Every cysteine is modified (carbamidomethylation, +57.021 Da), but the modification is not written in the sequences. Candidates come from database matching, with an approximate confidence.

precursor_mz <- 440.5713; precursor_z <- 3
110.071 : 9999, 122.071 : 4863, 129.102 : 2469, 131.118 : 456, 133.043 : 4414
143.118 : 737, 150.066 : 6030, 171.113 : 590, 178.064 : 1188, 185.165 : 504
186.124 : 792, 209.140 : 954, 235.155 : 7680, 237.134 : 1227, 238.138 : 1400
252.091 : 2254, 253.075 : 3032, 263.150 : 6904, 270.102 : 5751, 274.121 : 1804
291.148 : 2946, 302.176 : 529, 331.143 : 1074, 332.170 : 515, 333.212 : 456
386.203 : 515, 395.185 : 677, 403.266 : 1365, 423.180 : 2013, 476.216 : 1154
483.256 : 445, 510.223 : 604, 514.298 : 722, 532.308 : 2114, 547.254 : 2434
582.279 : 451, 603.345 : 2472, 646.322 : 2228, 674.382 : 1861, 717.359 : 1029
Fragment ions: 403.266: y4, 532.308: y5 +Q[Deamidated], 603.345: y6 +A, 302.176: y6++, 674.382: y7 +A, 476.216: b4, 547.254: b5 +A, 646.322: b6 +V, 717.359: b7 +A, 129.102: y1-H2O, 483.256: b5-CH4SO
Candidate: KAM[Oxidation]EAVAAQ[Deamidated]GKAK
Match probability: 99%
Modified residues: oxidation on M3 and deamidation on Q9 | Formula: C55H98N16O19S | Mass error: +0.4 ppm | Backbone bonds with an ion: 6 of 12 | Order not fixed by the main ion series: K1-E4, G10-K13

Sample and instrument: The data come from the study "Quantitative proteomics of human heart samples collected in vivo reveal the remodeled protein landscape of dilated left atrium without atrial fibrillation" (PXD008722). The sample is from Homo sapiens. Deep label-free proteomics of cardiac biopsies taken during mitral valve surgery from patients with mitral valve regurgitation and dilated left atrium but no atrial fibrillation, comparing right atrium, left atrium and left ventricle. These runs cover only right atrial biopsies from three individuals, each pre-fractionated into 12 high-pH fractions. The sample: material: right atrium biopsy; clinical group: mitral valve regurgitation; fraction: 1. Protease for the digest: trypsin. Note that the data were acquired on Q Exactive with HCD fragmentation.